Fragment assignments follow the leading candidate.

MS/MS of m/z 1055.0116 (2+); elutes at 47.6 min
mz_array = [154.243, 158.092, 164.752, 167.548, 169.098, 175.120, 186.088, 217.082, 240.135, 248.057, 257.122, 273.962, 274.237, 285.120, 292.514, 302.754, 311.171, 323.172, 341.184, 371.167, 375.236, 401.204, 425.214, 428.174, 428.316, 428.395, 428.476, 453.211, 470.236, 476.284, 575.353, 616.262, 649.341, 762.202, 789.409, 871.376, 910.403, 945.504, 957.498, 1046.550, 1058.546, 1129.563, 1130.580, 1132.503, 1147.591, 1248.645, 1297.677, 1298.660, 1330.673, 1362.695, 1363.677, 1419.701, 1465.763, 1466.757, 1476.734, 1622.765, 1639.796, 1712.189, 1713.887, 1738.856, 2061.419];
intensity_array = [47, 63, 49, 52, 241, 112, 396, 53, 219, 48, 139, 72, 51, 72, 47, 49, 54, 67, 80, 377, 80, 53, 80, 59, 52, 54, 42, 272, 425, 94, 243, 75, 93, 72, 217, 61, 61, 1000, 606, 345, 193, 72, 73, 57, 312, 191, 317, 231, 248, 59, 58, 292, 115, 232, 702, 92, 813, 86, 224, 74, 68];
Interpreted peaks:
175.12,y1 +R
375.24,y3 +TV
476.28,y4 +T
575.35,y5 +V
945.50,y9
1046.55,y10 +T
1147.59,y11 +T
1248.65,y12 +T
1362.70,y13 +N
1419.70,y14 +G
1476.73,y15 +G
1639.80,y16 +Y
1738.86,y17 +V
186.09,b2 +NA
257.12,b3 +A
371.17,b4 +N
470.24,b5 +V
1130.58,y11-NH3
1622.77,y16-NH3
453.21,b5-NH3
158.09,a2
169.10,internal PA
401.20,internal TTTP
Call: NAANVYGGNTTTPASDVTTVR, 99%
Theoretical neutral mass: 2108.0134 Da
Cleavages seen: 15 of 20
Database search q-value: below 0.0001
Protein match: Basigin, isoform G (Bsg, Q7KTJ7)
Residues: 573-593
Taxon: Drosophila melanogaster
Stretches of unproven order: N1-A2, P13-D16, T19-V20

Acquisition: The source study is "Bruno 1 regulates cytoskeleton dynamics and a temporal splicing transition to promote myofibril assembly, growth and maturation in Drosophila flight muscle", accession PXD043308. The sample is from Drosophila melanogaster. The digest was prepared with trypsin. The measurements used Q Exactive HF as the mass spectrometer and HCD for fragmentation.